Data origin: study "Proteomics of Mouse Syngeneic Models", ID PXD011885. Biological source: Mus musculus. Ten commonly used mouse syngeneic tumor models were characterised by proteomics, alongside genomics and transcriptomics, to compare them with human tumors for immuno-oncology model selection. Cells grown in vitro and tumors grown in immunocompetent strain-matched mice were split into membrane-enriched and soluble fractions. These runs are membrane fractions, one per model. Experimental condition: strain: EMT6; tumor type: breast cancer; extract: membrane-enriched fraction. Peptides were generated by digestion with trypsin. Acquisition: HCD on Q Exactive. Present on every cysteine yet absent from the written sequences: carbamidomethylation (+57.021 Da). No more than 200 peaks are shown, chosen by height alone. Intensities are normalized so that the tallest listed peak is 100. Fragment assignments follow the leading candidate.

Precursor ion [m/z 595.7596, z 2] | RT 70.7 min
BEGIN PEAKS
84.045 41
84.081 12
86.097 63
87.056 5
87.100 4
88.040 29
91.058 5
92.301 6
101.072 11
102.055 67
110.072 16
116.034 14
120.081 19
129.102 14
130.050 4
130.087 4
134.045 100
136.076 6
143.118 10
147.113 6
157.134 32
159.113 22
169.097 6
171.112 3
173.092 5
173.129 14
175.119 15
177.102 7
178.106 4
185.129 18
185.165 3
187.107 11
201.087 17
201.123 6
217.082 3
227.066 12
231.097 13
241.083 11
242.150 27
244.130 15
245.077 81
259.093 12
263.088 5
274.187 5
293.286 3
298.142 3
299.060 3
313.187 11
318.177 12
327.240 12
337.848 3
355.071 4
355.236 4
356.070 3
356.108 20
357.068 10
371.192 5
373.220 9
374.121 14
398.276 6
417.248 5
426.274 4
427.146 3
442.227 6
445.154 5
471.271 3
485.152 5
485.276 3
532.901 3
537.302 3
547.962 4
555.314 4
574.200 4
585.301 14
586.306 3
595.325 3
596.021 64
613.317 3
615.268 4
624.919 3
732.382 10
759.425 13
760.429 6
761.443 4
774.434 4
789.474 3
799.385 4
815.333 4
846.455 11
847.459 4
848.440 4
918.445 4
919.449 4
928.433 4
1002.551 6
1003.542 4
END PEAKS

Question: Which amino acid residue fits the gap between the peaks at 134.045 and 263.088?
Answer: The gap amounts to 129.043; the matching residue is glutamate (E) at residue mass 129.043.

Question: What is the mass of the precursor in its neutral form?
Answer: The value is 1189.505 Da, the product of (m/z − 1.00728) and 2.

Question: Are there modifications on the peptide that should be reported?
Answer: Modifications to report: none.

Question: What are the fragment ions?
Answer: 134.045 (y1); 263.088 (y2); 185.129 (b2); 242.150 (b3); 355.236 (b4); 426.274 (b5); 555.314 (b6); 799.385 (b8); 928.433 (b9); 116.034 (y1-H2O); 245.077 (y2-H2O); 374.121 (y3-H2O); 537.302 (b6-H2O); 157.134 (a2); 327.240 (a4); 398.276 (a5); 371.192 (internal GLAE); 84.045 (imm. E-H2O); 86.097 (imm. L/I); 88.040 (imm. D); 102.055 (imm. E); 87.100 (imm. L/I iso1)

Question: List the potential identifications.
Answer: ALGLAEEDEED (0.99)

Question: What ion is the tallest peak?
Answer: Ion y1 is the peak at m/z 134.045: the last residue (D), charge 1+.

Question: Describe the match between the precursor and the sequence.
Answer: Calculated m/z 595.7566 implies an error of +5.0 ppm.

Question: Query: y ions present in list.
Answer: y1 and y2.